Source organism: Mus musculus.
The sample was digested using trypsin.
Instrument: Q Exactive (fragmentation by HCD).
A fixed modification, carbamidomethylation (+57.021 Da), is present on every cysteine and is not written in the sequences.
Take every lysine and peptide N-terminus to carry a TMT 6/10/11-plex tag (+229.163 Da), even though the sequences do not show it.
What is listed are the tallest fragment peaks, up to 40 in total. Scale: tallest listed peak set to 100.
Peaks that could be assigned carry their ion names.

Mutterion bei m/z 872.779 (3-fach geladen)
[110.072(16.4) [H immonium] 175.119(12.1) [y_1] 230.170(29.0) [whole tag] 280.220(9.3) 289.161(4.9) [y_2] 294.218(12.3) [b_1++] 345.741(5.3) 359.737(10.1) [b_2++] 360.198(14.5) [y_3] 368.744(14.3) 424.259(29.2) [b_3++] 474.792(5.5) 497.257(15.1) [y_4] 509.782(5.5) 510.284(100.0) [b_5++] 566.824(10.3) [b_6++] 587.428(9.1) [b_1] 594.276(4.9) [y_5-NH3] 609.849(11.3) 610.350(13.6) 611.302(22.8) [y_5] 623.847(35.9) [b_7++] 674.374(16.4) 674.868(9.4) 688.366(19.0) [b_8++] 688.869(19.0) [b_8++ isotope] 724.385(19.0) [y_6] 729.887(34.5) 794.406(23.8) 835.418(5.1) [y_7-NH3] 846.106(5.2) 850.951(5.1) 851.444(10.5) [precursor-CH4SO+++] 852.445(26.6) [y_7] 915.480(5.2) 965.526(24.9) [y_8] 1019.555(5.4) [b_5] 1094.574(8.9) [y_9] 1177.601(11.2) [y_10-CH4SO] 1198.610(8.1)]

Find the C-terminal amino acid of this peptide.
Arginine, written R.

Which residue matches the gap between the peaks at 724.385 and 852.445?
The step is 128.060; glutamine (Q) has residue mass 128.059 and matches it.

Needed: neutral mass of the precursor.
2615.315 Da, the result of (m/z minus 1.00728) times 3.

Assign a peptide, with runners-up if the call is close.
KMEGDLNEM[Oxidation]EIQLNHANR
Confidence in the match: 0.99

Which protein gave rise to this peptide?
Myosin-4 (Myh4, Q5SX39), residues 1621 to 1638 (not unique: other genes encoding it, 1).